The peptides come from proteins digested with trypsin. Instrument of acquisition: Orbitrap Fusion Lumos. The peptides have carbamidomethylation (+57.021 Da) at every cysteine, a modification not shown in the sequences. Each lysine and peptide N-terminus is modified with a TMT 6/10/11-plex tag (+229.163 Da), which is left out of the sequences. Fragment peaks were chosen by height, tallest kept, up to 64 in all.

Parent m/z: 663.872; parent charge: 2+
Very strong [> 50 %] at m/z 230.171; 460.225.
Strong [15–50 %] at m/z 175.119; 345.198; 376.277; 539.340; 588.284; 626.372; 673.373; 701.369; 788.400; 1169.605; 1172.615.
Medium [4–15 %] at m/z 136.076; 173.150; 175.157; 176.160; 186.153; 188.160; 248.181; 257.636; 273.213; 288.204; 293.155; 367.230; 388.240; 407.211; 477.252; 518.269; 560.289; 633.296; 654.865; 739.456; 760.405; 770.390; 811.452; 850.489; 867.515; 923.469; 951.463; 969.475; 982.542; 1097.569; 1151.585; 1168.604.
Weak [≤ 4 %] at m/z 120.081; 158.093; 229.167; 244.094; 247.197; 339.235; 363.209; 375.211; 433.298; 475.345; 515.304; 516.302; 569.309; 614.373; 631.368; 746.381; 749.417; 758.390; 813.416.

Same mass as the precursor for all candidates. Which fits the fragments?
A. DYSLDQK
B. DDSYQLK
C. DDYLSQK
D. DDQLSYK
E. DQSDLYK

(D)

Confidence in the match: firm, 99%
Peak assignments: 376.277 = y_1, 539.340 = y_2, 626.372 = y_3, 739.456 = y_4, 867.515 = y_5, 982.542 = y_6, 345.198 = b_1, 460.225 = b_2, 588.284 = b_3, 701.369 = b_4, 788.400 = b_5, 951.463 = b_6, 850.489 = y_5-NH3, 770.390 = b_5-H2O, 560.289 = a_3, 673.373 = a_4, 760.405 = a_5, 923.469 = a_6, 654.865 = precursor-H2O++, 244.094 = int(DQ), 136.076 = imm Y, 230.171 = tag ion